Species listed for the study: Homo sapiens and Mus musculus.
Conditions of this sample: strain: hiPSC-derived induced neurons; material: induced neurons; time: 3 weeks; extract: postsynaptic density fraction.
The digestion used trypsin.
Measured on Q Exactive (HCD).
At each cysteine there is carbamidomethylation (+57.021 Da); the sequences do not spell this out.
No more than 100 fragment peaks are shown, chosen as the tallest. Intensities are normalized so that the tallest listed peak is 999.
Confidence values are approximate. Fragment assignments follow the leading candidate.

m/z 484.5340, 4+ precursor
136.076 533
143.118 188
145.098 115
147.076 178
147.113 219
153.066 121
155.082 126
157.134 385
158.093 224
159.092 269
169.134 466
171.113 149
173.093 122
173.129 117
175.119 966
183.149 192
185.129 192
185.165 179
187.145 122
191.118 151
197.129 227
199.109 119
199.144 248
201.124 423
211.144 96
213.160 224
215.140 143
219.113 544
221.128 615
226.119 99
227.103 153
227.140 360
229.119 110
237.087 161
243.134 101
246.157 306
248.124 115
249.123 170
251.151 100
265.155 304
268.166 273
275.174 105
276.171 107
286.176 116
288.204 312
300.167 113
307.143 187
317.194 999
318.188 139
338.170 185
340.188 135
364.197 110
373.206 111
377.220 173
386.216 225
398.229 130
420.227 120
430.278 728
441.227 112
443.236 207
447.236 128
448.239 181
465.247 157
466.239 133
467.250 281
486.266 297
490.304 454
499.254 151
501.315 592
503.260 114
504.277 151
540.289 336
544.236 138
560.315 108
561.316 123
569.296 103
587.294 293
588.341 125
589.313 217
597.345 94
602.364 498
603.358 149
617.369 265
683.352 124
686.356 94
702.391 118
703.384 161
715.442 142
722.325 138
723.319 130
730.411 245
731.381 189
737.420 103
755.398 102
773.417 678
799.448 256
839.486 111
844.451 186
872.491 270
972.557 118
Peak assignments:
175.119	y1 +R
246.157	y2 +A
317.194	y3 +A
430.278	y4 +L
501.315	y5 +A
602.364	y6 +T
715.442	y7 +L
617.369	y11 2+
249.123	b2 +TF
377.220	b3 +K
490.304	b4 +I
158.093	y1-NH3
300.167	y3-NH3
872.491	b16-NH3 2+
221.128	a2
268.166	int(LTA-H2O)
286.176	int(LTA)
420.227	int(KQY)
136.076	imm Y
Likeliest peptide: TFKIPDKQYVLTALAAR (0.99)
Elemental formula: C90H147N23O24
Calculated monoisotopic mass: 1934.0989 Da
Precursor error: +4.1 ppm
Backbone bonds with an ion: 11 of 16
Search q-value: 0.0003
Neutral mass: 1934.107 Da
Order taken from the database: T1-F2, P5-D6, K7-V10